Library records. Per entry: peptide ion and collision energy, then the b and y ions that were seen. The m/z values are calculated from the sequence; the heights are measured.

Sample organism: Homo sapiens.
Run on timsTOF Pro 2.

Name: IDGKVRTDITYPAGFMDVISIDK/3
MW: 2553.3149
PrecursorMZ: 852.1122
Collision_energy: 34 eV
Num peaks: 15
460.742 50 y8^2+
550.309 44 b10^2+
631.841 100 b11^2+
646.831 39 y12^2+
674.408 26 y6
680.367 39 b12^2+
715.886 28 b13^2+
789.435 36 y7
1047.040 37 b19^2+
1067.544 19 y9
1090.556 46 b20^2+
1099.611 4 b10
1195.603 7 y11
1262.674 17 b11
1292.656 15 y12

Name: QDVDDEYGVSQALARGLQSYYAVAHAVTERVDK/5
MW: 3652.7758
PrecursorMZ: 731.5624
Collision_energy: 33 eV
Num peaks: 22
343.161 13 b3
458.188 28 b4
517.309 43 y4
527.786 45 y9^2+
563.304 43 y10^2+
573.215 62 b5
612.838 40 y11^2+
702.258 77 b6
729.889 100 y13^2+
811.420 66 y14^2+
846.468 44 y7
854.936 58 y15^2+
865.321 56 b7
917.505 40 y8
918.966 70 y16^2+
922.342 94 b8
1016.982 60 b19^2+
1021.411 33 b9
1054.564 43 y9
1108.443 29 b10
1125.601 41 y10
1236.501 43 b11

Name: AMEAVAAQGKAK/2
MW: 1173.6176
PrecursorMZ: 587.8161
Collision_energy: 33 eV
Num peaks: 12
218.150 44 y2
332.127 28 b3
403.165 30 b4
403.266 36 y4
502.233 51 b5
531.325 38 y5
573.270 44 b6
602.362 41 y6
673.399 100 y7
772.468 22 y8
843.505 31 y9
972.547 40 y10

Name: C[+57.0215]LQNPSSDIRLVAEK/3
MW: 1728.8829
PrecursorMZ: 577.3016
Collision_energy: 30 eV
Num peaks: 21
274.122 52 b2
280.176 66 y5^2+
347.193 47 y3
402.181 62 b3
414.769 80 y7^2+
446.261 28 y4
516.224 59 b4
559.314 32 y10^2+
559.345 57 y5
607.841 77 y11^2+
664.862 100 y12^2+
692.356 54 b12^2+
715.446 29 y6
728.891 53 y13^2+
785.433 46 y14^2+
792.396 46 b14^2+
828.530 22 y7
1015.451 26 b9
1117.621 47 y10
1214.674 34 y11
1328.717 51 y12

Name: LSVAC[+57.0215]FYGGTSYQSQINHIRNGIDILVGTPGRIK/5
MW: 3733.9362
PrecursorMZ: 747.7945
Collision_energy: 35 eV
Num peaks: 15
285.690 73 y5^2+
364.724 10 y7^2+
531.260 65 b5
570.372 100 y5
671.420 26 y6
678.328 26 b6
728.441 40 y7
827.510 38 y8
841.391 45 b7
861.523 45 y16^2+
898.413 26 b8
987.074 37 y18^2+
1056.482 16 b10
1143.514 46 b11
1151.161 29 y21^2+

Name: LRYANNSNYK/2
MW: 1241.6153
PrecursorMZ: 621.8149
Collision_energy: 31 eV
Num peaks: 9
424.219 60 y3
618.336 80 b5
625.294 70 y5
732.379 24 b6
739.337 66 y6
819.411 100 b7
933.454 19 b8
973.437 95 y8
1096.517 89 b9

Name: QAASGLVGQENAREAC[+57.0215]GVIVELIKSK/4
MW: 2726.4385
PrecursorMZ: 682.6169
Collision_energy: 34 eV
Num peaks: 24
234.145 35 y2
362.240 36 y3
408.763 44 y7^2+
415.194 46 b5
465.305 100 y8^2+
475.324 37 y4
528.278 28 b6
543.350 23 y10^2+
588.408 44 y5
623.365 42 y11^2+
627.346 23 b7
717.451 80 y6
816.519 73 y7
836.974 29 y15^2+
850.394 25 b17^2+
893.996 25 y16^2+
929.603 21 y8
956.471 22 b19^2+
958.517 38 y17^2+
1022.546 30 y18^2+
1051.057 29 y19^2+
1070.526 29 b21^2+
1100.591 35 y20^2+
1316.761 29 y12

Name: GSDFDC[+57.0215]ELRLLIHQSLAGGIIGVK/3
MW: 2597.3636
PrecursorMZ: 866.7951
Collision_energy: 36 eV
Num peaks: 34
303.203 18 y3
416.287 29 y4
521.816 21 y11^2+
522.183 24 b5
586.392 18 y6
590.346 100 y12^2+
643.414 32 y7
646.888 77 y13^2+
653.808 23 b11^2+
710.350 36 b12^2+
714.451 29 y8
759.972 42 y15^2+
778.880 40 b13^2+
827.535 10 y9
838.023 25 y16^2+
842.909 56 b14^2+
886.425 56 b15^2+
894.565 56 y17^2+
914.567 63 y10
942.967 39 b16^2+
959.086 38 y18^2+
978.486 29 b17^2+
1042.625 21 y11
1092.049 28 b20^2+
1096.615 26 y20^2+
1148.591 52 b21^2+
1170.149 20 y21^2+
1177.102 34 b22^2+
1179.684 37 y12
1226.636 35 b23^2+
1227.662 24 y22^2+
1292.769 13 y13
1306.610 15 b11
1419.694 11 b12

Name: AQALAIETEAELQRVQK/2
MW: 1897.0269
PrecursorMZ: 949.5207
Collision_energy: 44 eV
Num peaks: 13
271.140 100 b3
374.240 57 y3
384.224 63 b4
455.261 6 b5
530.341 43 y4
568.345 56 b6
658.399 78 y5
798.436 54 b8
900.526 45 y7
971.563 17 y8
998.515 35 b10
1100.606 80 y9
1201.654 31 y10

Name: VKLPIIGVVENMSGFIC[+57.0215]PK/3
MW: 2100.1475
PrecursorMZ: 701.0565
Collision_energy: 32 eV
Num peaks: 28
244.166 60 y2
332.678 55 y5^2+
341.255 47 b3
404.196 47 y3
460.321 80 b9^2+
470.225 63 y8^2+
517.280 10 y4
551.392 33 b5
581.863 69 b11^2+
591.768 34 y10^2+
641.302 35 y11^2+
664.349 23 y5
664.476 42 b6
719.347 65 y13^2+
721.370 41 y6
721.497 43 b7
808.402 100 y7
820.565 34 b8
832.431 44 y15^2+
880.957 37 y16^2+
919.634 34 b9
939.443 35 y8
1048.677 27 b10
1053.486 19 y9
1162.719 55 b11
1182.528 23 y10
1281.597 31 y11
1437.687 30 y13